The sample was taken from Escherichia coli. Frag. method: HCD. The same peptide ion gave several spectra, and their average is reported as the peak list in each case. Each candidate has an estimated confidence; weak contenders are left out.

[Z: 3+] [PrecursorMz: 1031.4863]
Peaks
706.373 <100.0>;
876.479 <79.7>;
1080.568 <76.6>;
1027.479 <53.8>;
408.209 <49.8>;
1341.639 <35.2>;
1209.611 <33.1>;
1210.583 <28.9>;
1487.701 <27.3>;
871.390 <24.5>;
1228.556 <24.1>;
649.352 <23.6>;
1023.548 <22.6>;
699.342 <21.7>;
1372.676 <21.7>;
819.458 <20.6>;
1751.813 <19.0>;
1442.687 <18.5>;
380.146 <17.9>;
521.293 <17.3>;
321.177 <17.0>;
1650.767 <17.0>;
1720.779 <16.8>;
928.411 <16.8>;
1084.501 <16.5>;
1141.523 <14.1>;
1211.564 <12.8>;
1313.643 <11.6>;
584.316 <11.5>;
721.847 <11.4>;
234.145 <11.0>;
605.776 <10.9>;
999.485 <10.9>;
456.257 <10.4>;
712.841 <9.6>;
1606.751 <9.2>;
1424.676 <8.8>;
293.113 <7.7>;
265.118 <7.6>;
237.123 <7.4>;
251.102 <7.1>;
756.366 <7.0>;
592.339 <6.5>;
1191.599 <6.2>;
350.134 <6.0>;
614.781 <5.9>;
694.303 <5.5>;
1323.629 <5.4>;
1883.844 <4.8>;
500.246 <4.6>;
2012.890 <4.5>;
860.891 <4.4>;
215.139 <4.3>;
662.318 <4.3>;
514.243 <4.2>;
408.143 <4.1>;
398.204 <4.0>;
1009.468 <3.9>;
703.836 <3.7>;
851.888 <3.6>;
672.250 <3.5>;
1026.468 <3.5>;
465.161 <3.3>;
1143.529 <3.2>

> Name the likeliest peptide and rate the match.
1. DALRQN(deam)GDGVGGSITYDYEGFGIGGAISSSK 0.99

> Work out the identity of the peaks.
y2 (234.145); y3 (321.177); y4 (408.209); y5 (521.293); y7 (649.352); y8 (706.373); y9 (819.458); y10 (876.479); y11 (1023.548); y12 (1080.568); y13 (1209.611); y14 (1372.676); y15 (1487.701); y16 (1650.767); y17 (1751.813); b4 (456.257); b5 (584.316); b6 (699.342); b7 (756.366); b8 (871.390); b9 (928.411); b10 (1027.479); b10++ (514.243); b11 (1084.501); b12 (1141.523); b13 (1228.556); b13++ (614.781); b14 (1341.639); b15 (1442.687); b15++ (721.847); b17 (1720.779); b17++ (860.891); b18 (1883.844); b19 (2012.890); y13-H2O (1191.599); b10-H2O (1009.468); b13-H2O++ (605.776); b14-H2O (1323.629); b14-H2O++ (662.318); b15-H2O (1424.676); b15-H2O++ (712.841); b17-H2O++ (851.888); a10 (999.485); a14 (1313.643); IT internal (215.139); TY-CO internal (237.123); TY internal (265.118); YE internal (293.113); YEG internal (350.134); TYD internal (380.146); DYE internal (408.143); DYEG internal (465.161)

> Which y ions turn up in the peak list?
y2, y3, y4, y5, y7, y8, y9, y10, y11, y12, y13, y14, y15, y16 and y17.

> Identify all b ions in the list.
b4, b5, b6, b7, b8, b9, b10, b11, b12, b13, b14, b15, b17, b18 and b19.

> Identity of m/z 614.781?
What appears at m/z 614.781 is b13++, namely the first 13 residues (DALRQNGDGVGGS), charge 2+.